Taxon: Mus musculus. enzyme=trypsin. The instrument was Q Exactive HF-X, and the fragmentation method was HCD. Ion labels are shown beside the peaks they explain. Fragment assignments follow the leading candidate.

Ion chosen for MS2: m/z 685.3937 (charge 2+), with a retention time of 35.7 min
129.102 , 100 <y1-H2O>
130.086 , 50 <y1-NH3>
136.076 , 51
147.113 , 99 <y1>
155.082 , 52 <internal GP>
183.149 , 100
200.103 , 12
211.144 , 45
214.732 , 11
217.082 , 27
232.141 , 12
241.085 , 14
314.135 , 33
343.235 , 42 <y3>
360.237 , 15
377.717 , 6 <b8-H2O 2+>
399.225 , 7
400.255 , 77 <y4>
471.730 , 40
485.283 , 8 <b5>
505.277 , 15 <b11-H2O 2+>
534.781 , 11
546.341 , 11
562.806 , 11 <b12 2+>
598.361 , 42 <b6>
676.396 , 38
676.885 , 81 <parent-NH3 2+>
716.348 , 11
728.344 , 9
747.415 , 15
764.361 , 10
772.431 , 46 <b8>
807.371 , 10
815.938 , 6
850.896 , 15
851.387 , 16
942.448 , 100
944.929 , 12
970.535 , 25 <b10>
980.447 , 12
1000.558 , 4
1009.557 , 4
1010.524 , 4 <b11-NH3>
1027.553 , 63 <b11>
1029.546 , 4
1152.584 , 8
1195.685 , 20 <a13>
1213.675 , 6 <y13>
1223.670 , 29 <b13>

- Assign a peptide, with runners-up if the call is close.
  1. RTGLGLSSPTGPVK (confidence 99%)

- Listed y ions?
  y1, y3, y4 and y13.

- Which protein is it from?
  SURP and G-patch domain-containing protein 1 (Sugp1, Q8CH02), residues 127 to 140.

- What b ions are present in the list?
  b5, b6, b8, b10, b11, b12 and b13.